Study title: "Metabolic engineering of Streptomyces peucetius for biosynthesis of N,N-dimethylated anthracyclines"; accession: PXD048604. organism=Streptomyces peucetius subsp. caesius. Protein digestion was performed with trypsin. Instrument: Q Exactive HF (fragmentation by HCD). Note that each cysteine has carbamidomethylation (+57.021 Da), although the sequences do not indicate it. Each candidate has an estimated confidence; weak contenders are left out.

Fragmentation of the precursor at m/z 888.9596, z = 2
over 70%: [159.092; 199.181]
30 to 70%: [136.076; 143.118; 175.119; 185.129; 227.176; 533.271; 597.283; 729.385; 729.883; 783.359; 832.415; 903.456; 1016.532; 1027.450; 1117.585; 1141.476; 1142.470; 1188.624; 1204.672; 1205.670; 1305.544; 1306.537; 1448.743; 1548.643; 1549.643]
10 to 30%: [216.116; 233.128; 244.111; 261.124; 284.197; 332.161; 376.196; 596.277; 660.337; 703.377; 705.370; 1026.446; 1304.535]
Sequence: LAGSPYATLAEAVGAETR (confidence 99%)
Mass error: -0.4 ppm; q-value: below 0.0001; Neutral mass: 1775.905 Da; Residues whose order the peaks leave open: L1-A2, G3-S4, P5-Y6, A12-V13, G14-T17
Assigned peaks:
immonium Y: 136.076
y1: 175.119
b2: 185.129
int(PYA): 332.161
y5: 533.271
b7: 660.337
y7: 703.377
y8: 832.415
y9: 903.456
y10: 1016.532
y11: 1117.585
y12: 1188.624
y14: 1448.743